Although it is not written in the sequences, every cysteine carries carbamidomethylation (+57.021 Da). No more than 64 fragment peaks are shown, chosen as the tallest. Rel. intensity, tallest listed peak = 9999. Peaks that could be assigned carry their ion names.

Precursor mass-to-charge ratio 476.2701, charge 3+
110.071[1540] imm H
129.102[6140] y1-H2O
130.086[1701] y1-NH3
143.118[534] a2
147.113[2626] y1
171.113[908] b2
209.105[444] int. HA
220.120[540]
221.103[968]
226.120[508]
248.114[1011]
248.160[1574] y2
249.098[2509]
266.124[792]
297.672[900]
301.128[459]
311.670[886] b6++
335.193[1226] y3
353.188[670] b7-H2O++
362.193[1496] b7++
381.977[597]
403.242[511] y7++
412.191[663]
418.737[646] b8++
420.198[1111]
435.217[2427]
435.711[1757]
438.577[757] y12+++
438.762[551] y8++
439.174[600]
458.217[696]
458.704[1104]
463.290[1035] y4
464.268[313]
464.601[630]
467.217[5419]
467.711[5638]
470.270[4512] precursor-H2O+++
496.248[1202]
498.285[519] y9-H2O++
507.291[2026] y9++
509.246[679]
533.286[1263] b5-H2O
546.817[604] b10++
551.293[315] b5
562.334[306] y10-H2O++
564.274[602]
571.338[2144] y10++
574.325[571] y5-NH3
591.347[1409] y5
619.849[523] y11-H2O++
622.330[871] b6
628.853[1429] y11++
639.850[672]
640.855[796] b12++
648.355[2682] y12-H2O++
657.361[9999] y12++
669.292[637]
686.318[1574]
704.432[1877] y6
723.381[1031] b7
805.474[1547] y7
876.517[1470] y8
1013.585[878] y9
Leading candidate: LGDKHATLQKSTK
Confidence: 99%
Mods: none | Formula: C61H107N19O20 | Calculated mass: 1425.7940 Da | Precursor error: -3.9 ppm | Bond coverage: 12 of 12 | Source protein: Transcription intermediary factor 1-beta (TRIM28, Q13263) | Position in protein: 263-275 | Species: Homo sapiens | Precursor neutral mass: 1425.788 Da

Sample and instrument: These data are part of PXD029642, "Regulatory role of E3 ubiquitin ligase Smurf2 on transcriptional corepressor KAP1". The sample comes from Homo sapiens. HEK293T cells co-transfected (PEI); NP-40 lysis; anti-FLAG (or anti-MYC) immunoprecipitation; urea elution; LC-MS/MS on Q Exactive; Proteome Discoverer searches including GlyGly (ubiquitin remnant) and phospho modifications. Sample conditions: strain: HEK293T; material: cells; genotype: FLAG-KAP1 overexpression. The protease used was trypsin. Instrument and fragmentation method: Q Exactive, HCD.